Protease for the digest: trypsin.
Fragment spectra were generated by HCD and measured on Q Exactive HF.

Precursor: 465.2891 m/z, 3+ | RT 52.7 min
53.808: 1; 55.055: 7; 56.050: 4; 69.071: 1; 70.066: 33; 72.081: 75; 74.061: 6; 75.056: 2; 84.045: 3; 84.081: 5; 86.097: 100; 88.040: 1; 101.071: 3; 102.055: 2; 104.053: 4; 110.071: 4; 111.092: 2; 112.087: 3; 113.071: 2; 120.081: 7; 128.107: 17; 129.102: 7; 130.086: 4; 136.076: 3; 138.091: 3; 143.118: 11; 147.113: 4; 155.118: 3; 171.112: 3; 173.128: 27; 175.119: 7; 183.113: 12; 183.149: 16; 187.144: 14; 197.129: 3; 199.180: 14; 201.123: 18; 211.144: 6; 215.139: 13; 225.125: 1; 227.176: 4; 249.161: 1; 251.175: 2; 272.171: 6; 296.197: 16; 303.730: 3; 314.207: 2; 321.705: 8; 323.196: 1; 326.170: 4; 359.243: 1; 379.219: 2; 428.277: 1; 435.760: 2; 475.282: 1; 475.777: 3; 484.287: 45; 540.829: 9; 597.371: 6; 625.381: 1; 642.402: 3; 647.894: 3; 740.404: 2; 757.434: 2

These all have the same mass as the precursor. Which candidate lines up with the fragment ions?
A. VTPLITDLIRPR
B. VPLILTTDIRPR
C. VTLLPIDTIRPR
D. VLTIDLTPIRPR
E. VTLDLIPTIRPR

C, which is VTLLPIDTIRPR. b and y ions matched: 9 for A, 7 for B, 13 for C, 7 for D and 10 for E.

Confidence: very strong
Ion assignments: 70.07 immonium P; 72.08 immonium V; 74.06 immonium T; 86.10 immonium L/I; 88.04 immonium D; 112.09 immonium R-17; 173.13 a2; 175.12 y1; 183.11 b2-18; 183.15 internal-LP-28; 187.14 internal-TL-28; 197.13 internal-TL-18; 199.18 internal-LL-28; 201.12 b2; 211.14 internal-LP; 215.14 internal-TL; 227.18 internal-LL; 272.17 y2; 296.20 b3-18; 314.21 b3; 321.71 y5^2; 326.17 internal-PID; 379.22 y6^2; 435.76 y7^2; 475.28 y8-18^2; 475.78 y8-17^2; 484.29 y8^2; 540.83 y9^2; 597.37 y10^2; 625.38 y5-17; 642.40 y5; 647.89 y11^2; 740.40 y6-17; 757.43 y6